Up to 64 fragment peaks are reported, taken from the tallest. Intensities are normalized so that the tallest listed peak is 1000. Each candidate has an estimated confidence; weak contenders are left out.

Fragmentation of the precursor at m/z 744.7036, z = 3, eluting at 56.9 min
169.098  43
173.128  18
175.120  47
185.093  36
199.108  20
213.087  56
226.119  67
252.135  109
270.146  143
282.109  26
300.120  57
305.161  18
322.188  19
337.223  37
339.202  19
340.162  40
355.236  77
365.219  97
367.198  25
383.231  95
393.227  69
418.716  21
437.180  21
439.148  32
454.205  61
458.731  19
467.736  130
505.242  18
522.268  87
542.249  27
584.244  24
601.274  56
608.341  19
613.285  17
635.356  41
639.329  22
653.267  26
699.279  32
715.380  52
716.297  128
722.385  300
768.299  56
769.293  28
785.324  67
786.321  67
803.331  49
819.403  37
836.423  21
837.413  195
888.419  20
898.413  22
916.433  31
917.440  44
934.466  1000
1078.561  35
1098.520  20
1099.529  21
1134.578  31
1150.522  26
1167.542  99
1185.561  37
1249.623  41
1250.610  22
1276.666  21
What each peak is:
- 175.120: y1
- 322.188: y2
- 393.227: y3
- 522.268: y4
- 635.356: y5
- 837.413: y7
- 934.466: y8
- 467.736: y8²⁺
- 1134.578: y10
- 1249.623: y11
- 169.098: b2
- 270.146: b3
- 383.231: b4
- 608.341: b6
- 722.385: b7
- 836.423: b8
- 1098.520: b10
- 1185.561: b11
- 305.161: y2-NH3
- 505.242: y4-NH3
- 917.440: y8-NH3
- 458.731: y8-H2O²⁺
- 916.433: y16-H2O²⁺
- 252.135: b3-H2O
- 365.219: b4-H2O
- 819.403: b8-NH3
- 1167.542: b11-H2O
- 355.236: a4
- 185.093: internal PD-CO
- 213.087: internal PD
- 226.119: internal PQ
- 282.109: internal PDS-H2O
- 300.120: internal PDS
- 339.202: internal IPQ
- 340.162: internal PQN
- 454.205: internal PQNN
- 542.249: internal PDSIE
- 601.274: internal PQNNF
- 613.285: internal PDSIEA
- 1099.529: b10 M+1
ID: PATIPQNNFDSIPDSIEAFR
Confidence in the match: 0.99
Modified residues: none; Molecular formula: C99H150N26O33; Calculated mass: 2231.0859 Da; Precursor mass error: +1.4 ppm; Bond coverage: 16 of 19

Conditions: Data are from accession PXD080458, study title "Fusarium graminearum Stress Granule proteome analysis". The biological source of the sample is Fusarium graminearum. Conditions of this sample: extract: stress granule-enriched fraction. Cleaved with trypsin. Acquisition instrument: Q Exactive.